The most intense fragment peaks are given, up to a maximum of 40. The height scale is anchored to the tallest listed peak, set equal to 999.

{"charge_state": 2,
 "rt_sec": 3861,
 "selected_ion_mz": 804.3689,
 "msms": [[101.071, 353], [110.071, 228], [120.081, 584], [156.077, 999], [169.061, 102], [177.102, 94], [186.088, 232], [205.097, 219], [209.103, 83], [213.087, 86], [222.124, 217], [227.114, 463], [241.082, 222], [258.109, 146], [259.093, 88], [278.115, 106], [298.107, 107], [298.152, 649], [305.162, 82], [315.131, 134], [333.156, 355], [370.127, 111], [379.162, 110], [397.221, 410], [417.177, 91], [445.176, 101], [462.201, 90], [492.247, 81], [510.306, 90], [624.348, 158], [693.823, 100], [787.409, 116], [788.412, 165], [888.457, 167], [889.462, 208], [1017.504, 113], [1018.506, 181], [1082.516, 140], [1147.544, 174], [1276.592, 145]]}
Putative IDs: {"FGQEEETYNIVAAH": 0.99}
PTMs: none
Calculated mass: 1606.7264 Da
Precursor error: -1.9 ppm
Share of listed intensity explained: 78%
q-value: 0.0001
From protein: Photosystem II protein D1 (psbA, P83755)
Position in protein: 239-252
Observed mass: 1606.723 Da
Specificity: one end was not made by the enzyme
Identified fragments: 101.071 is imm(Q) | 110.071 is imm(H) | 120.081 is imm(F) | 156.077 is y1 | 177.102 is a2 | 186.088 is int(GQ) | 205.097 is b2 | 209.103 is y2-H2O | 227.114 is y2 | 241.082 is int(EE-H2O) | 258.109 is int(QE) | 259.093 is int(EE) | 278.115 is int(YN) | 298.152 is y3 | 305.162 is a3 | 315.131 is int(GQE) | 333.156 is b3 | 379.162 is int(TYN) | 397.221 is y4 | 445.176 is b4-NH3 | 462.201 is b4 | 492.247 is int(TYNI) | 510.306 is y5 | 624.348 is y6 | 787.409 is y7 | 888.457 is y8 | 1017.504 is y9

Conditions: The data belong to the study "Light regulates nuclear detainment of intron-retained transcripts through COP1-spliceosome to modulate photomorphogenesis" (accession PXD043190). The material is from Arabidopsis thaliana. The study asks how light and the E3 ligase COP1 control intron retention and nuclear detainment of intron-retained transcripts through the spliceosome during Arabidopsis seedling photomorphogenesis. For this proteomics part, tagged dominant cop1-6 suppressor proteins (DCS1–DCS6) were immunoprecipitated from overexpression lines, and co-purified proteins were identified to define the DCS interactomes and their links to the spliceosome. Experimental condition: genotype: DCS3 overexpression (HA tag); treatment: immunoprecipitation bait DCS3 (HA tag). Proteolytic enzyme: trypsin. MS2 spectra: HCD, acquired on Orbitrap Fusion.